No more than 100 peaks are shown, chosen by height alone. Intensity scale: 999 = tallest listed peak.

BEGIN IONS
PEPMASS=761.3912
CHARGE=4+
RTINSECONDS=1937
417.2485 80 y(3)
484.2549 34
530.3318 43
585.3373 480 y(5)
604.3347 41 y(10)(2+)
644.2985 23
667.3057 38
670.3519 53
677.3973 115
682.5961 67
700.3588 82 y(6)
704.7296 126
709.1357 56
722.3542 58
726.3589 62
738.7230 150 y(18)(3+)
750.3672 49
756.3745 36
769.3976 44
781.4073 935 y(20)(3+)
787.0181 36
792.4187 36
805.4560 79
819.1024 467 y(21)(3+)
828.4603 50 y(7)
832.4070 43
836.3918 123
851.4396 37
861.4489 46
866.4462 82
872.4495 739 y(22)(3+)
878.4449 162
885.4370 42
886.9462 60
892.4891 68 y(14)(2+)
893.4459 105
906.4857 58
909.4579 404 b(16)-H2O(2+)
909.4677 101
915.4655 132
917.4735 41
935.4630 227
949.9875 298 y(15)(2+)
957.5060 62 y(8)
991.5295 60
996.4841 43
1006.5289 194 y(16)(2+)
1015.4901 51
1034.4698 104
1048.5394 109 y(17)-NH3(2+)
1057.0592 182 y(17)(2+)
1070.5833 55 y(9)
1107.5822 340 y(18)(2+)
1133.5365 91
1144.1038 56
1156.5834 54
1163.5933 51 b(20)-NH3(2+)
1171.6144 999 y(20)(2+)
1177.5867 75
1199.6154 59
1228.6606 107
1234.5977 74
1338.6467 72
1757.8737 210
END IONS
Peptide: GELQC(+57.02)IGATTLDEYRKHIEKDPALER - about even; or GELQC(+57.02)IGATTIDEYRKHIEKDPALER - about even
Measured neutral mass: 3041.536 Da

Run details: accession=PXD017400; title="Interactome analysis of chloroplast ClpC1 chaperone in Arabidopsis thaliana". The specimen is from Arabidopsis thaliana. The sample was digested using trypsin. The data come from Q Exactive.